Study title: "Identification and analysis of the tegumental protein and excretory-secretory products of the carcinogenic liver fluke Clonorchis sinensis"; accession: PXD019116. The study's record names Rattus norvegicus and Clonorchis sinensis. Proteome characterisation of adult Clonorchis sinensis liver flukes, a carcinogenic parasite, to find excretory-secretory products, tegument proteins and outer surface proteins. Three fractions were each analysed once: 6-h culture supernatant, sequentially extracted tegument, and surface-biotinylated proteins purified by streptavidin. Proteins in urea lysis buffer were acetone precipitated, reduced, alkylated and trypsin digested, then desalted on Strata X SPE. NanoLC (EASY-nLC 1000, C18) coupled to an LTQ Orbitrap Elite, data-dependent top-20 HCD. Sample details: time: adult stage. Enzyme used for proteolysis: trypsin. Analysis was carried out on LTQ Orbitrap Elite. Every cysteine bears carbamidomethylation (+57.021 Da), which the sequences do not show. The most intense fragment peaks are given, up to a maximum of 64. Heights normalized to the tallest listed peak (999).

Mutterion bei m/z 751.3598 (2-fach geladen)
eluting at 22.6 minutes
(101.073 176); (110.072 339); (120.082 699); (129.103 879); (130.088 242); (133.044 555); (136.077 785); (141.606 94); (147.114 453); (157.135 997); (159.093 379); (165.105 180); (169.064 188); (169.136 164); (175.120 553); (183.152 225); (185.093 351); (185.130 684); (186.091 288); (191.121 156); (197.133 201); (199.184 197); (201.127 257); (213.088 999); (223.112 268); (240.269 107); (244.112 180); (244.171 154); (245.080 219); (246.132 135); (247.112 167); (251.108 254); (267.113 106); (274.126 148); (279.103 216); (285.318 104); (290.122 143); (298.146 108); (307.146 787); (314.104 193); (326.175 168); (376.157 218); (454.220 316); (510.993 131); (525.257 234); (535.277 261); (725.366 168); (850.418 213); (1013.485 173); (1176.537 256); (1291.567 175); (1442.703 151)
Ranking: {"ALGQYDESLAFCK": "99%"}
PTMs: only the fixed ones
Elemental formula: C66H100N16O22S
Calculated mass: 1500.6919 Da
Precursor error: +8.8 ppm
Cleavages seen: 6 of 12
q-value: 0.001
Order not shown by the fragments: A1-L2, G3-E7, S8-L9
Labelled peaks: 101.073 Q immonium, 120.082 F immonium, 129.103 y1-H2O, 130.088 y1-NH3, 133.044 C(cam) immonium, 136.077 Y immonium, 147.114 y1, 157.135 a2, 185.130 b2, 290.122 y2-NH3, 307.146 y2, 454.220 y3, 525.257 y4, 725.366 y6